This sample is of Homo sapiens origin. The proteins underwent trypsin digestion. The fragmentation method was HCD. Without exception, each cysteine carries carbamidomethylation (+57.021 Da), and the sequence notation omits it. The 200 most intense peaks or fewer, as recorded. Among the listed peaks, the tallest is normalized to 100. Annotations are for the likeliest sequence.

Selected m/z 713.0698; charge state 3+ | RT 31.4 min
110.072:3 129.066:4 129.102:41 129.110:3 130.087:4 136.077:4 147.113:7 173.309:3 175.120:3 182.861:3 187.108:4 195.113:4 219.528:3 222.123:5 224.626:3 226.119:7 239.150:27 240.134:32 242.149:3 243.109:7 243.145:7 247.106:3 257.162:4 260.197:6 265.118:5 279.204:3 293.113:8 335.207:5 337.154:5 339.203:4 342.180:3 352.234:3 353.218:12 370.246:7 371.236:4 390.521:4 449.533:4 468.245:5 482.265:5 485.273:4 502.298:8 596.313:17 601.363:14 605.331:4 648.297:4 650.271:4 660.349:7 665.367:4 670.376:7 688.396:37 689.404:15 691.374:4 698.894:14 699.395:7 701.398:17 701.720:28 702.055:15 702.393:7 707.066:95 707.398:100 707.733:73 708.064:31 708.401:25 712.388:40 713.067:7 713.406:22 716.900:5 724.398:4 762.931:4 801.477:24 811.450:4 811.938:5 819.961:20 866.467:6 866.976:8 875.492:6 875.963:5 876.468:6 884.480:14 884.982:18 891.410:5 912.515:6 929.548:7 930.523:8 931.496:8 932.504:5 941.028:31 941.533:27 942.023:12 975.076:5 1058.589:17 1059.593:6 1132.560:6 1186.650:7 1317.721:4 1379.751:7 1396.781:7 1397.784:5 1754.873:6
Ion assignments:
ion	m/z
y1	147.11
y2	260.20
y4	502.30
y5	601.36
y6	688.40
y7	801.48
y8	929.55
y9	1058.59
y10	1186.65
y12	1396.78
y12 2+	698.89
y13 2+	762.93
y14 2+	819.96
y15 2+	884.48
y16 2+	941.03
b2	257.16
b3	370.25
b15 2+	875.49
y1-H2O	129.10
y1-NH3	130.09
y3-NH3	371.24
y4-NH3	485.27
y6-H2O	670.38
y8-NH3	912.52
y12-NH3	1379.75
y14-NH3 2+	811.45
y15-NH3 2+	875.96
b2-H2O	239.15
b2-NH3	240.13
b3-H2O	352.23
b3-NH3	353.22
b4-NH3	482.27
b5-NH3	596.31
b6-NH3	724.40
b11-NH3 2+	660.35
b12-NH3 2+	716.90
b15-H2O 2+	866.47
b15-NH3 2+	866.98
p-H2O 3+	707.07
p 3+	713.07
internal SV	187.11
internal LQ	242.15
internal NQ	243.11
internal NK	243.15
internal PLQ	339.20
internal VNQ	342.18
internal PLQE	468.25
y6 isotope	689.40
y12 2+ isotope	699.40
p-H2O 3+ isotope	707.40
p-H2O 3+ 2nd isotope	707.73
p-H2O 3+ 3rd isotope	708.06
y15-NH3 2+ isotope	876.47
y15 2+ isotope	884.98
y16 2+ isotope	941.53
y9 isotope	1059.59
y12 isotope	1397.78
Peptide candidates: {"QKIENKPLQEQLSVNQIK": "99%"}
PTMs: none; Precursor mass error: -1.3 ppm; Share of listed intensity explained: 73%; Organism: Homo sapiens